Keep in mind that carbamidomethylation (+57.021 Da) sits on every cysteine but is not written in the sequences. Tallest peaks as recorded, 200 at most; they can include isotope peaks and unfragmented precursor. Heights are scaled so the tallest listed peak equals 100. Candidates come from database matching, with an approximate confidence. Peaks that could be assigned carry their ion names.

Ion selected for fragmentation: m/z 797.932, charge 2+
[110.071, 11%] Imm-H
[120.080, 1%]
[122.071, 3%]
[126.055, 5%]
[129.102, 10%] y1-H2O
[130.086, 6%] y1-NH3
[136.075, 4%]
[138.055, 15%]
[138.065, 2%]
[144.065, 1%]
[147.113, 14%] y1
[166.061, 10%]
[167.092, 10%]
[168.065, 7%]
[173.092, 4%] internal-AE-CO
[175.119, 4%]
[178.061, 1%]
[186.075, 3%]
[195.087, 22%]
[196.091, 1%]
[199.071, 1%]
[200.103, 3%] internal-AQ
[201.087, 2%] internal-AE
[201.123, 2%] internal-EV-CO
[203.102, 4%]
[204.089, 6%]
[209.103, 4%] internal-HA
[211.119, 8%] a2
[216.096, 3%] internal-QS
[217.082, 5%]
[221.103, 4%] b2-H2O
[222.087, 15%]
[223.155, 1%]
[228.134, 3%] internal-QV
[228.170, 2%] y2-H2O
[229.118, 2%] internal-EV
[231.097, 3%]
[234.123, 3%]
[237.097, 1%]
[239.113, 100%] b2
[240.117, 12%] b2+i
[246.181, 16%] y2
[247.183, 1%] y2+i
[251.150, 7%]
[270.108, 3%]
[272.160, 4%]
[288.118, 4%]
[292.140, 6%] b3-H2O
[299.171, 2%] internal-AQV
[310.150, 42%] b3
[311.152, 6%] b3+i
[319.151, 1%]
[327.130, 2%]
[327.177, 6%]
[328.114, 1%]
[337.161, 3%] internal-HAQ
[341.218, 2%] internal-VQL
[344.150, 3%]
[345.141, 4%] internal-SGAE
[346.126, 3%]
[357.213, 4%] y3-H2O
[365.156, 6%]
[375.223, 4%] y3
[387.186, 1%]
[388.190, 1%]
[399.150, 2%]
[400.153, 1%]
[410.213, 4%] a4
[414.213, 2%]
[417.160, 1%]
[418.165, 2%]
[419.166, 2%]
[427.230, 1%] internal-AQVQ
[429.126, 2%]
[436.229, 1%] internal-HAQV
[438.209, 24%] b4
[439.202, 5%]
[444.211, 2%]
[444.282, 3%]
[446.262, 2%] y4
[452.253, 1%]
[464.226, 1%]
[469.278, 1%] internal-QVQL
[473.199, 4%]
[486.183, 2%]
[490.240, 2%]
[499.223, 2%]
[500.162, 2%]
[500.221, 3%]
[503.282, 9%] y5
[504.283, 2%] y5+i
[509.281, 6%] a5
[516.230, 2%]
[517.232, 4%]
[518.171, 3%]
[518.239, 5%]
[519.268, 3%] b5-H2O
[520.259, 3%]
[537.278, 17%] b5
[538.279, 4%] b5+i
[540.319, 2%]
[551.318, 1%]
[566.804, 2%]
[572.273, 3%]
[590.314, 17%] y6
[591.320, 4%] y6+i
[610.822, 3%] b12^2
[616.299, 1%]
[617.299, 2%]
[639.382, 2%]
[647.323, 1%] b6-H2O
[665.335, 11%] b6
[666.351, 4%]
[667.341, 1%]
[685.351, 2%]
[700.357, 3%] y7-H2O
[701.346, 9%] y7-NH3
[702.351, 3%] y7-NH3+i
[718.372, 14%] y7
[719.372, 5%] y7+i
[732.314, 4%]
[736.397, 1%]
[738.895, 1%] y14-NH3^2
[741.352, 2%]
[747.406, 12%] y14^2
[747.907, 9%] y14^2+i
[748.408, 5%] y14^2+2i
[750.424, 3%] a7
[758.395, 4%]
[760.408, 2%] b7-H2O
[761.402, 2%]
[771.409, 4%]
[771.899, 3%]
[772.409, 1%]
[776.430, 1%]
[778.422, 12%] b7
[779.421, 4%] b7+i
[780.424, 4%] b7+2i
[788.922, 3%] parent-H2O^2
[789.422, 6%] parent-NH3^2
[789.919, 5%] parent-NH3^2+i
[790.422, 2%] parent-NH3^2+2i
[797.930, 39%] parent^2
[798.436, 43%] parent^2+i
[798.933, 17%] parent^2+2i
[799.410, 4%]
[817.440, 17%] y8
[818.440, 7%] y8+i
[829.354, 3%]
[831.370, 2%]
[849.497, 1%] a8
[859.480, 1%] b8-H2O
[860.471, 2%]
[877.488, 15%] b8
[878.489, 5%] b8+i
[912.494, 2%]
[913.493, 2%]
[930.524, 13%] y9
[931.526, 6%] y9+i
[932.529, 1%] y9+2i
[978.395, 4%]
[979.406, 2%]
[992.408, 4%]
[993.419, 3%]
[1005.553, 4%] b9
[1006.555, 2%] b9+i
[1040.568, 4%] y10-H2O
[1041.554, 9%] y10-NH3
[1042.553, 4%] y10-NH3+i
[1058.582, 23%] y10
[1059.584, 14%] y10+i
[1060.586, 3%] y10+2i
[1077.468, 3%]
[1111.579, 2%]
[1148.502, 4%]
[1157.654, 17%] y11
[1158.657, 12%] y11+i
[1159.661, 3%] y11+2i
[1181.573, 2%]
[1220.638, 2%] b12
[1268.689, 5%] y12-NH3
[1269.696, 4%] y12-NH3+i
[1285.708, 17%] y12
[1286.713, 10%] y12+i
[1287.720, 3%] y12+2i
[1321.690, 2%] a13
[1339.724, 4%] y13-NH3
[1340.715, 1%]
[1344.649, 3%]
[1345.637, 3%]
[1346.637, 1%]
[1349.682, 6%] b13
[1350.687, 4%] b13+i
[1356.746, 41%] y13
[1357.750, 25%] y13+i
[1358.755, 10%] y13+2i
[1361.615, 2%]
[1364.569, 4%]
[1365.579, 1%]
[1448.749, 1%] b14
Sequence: THAQVQLVQSGAEVK, probability 99%
Mods: none
Theoretical neutral mass: 1593.8475 Da
Share of listed intensity explained: 73%
Precursor neutral mass: 1593.849 Da
Order taken from the database: none

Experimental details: Species: Homo sapiens. Sample details: material: serum antibodies; clinical group: pemphigus; extract: desmoglein affinity column unbound fraction; method: LC-MS/MS, Q Exactive Plus. Fragmented by HCD.